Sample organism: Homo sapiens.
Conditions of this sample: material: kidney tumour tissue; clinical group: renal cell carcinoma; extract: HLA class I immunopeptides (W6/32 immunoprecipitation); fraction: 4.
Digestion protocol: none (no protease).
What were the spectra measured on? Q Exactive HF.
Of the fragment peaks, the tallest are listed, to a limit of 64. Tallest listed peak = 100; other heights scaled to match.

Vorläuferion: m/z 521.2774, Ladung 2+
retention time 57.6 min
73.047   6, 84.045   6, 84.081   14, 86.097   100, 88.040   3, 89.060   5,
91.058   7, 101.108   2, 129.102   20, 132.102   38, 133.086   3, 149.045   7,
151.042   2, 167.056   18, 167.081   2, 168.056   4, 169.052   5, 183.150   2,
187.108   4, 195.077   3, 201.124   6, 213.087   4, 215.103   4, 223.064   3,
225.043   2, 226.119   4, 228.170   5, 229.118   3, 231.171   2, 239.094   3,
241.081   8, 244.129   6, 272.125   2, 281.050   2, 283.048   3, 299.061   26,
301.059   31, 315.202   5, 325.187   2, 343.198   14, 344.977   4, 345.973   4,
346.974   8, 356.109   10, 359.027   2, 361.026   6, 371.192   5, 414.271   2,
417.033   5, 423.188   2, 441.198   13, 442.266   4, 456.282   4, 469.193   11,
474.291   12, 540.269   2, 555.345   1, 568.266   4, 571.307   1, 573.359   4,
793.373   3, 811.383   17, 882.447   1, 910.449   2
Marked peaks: 84.05 (a1) | 84.08 (Imm-K-NH3) | 86.10 (Imm-L/I) | 88.04 (Imm-D) | 101.11 (Imm-K) | 132.10 (y1) | 187.11 (int. DV-CO) | 201.12 (int. DL-CO) | 213.09 (a2) | 215.10 (int. DV) | 228.17 (int. VK) | 229.12 (int. DL) | 231.17 (y2) | 241.08 (b2) | 244.13 (int. KD) | 343.20 (int. VKD) | 356.11 (b3) | 441.20 (a4) | 442.27 (int. VKDV) | 456.28 (y4-H2O) | 469.19 (b4) | 474.29 (y4) | 540.27 (a5) | 555.35 (y5-H2O) | 568.27 (b5) | 573.36 (y5) | 793.37 (b7-H2O) | 811.38 (b7) | 910.45 (b8)
Top hit: [Gln->pyro-Glu]-QEDLVKDVL 0.99
Matched intensity: 60% | Precursor neutral mass: 1040.540 Da | Residues whose order the peaks leave open: Q1-E2, K6-D7